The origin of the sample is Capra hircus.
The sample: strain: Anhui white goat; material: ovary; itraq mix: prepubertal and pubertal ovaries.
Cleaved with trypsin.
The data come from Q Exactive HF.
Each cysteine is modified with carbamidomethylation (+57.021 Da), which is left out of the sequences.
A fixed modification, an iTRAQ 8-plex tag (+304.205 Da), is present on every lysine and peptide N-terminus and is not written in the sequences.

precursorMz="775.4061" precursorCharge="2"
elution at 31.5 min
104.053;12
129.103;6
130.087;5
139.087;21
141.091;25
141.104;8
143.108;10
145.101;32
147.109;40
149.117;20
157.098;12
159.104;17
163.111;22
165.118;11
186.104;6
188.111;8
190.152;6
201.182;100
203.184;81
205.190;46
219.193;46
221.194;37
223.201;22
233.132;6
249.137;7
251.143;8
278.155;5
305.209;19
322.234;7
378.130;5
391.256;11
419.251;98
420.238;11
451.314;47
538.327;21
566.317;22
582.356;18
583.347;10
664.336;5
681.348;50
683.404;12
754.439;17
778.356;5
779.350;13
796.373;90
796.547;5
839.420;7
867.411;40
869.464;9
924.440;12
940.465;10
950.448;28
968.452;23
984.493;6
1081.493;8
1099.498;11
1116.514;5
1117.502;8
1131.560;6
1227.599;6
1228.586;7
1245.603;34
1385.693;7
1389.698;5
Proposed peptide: NFDDATMK
Confidence: near certain
PTMs: only the fixed ones | Formula: C53[13C]14H108N16[15N]2O21S | Calculated mass: 1548.8068 Da | Cleavages seen: 7 of 7 | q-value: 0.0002 | Order not fixed by the main ion series: none
Peak identities: imm. M = 104.053; tag ion = 305.209; int. FDD = 378.130; a1 = 391.256; b1 = 419.251; y1 = 451.314; a2 = 538.327; b2 = 566.317; y2 = 582.356; b3 = 681.348; y3 = 683.404; y4 = 754.439; b4-H2O = 778.356; b4-NH3 = 779.350; b4 = 796.373; a5 = 839.420; b5 = 867.411; y5 = 869.464; a6 = 940.465; b6-H2O = 950.448; b6 = 968.452; y6 = 984.493; b7-H2O = 1081.493; b7 = 1099.498; y7 = 1131.560